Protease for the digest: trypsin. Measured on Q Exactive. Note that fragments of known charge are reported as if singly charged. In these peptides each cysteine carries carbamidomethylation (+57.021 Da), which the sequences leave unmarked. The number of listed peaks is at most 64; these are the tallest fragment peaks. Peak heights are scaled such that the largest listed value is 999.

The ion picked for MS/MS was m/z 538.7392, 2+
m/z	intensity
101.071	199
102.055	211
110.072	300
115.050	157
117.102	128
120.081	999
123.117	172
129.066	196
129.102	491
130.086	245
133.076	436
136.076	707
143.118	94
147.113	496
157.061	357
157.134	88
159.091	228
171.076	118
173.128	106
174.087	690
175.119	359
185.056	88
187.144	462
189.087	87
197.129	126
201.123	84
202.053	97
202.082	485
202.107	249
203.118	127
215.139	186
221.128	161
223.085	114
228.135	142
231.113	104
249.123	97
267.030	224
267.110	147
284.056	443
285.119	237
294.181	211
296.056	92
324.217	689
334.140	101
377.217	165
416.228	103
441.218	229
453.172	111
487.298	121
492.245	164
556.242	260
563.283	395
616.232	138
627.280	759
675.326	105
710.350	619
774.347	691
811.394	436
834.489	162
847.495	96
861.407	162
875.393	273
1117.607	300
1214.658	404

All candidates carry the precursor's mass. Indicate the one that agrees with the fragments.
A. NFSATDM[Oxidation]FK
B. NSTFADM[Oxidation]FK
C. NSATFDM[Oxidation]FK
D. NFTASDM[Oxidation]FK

B

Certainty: 99%
Identified fragments:
| m/z | ion |
|---|---|
| 147.113 | y1 |
| 294.181 | y2 |
| 441.218 | y3 |
| 556.242 | y4 |
| 627.280 | y5 |
| 774.347 | y6 |
| 875.393 | y7 |
| 202.082 | b2 |
| 129.102 | y1-H2O |
| 130.086 | y1-NH3 |
| 377.217 | y3-CH4SO |
| 492.245 | y4-CH4SO |
| 563.283 | y5-CH4SO |
| 710.350 | y6-CH4SO |
| 811.394 | y7-CH4SO |
| 185.056 | b2-NH3 |
| 285.119 | b3-H2O |
| 174.087 | a2 |
| 334.140 | internal FAD |
| 120.081 | immonium F |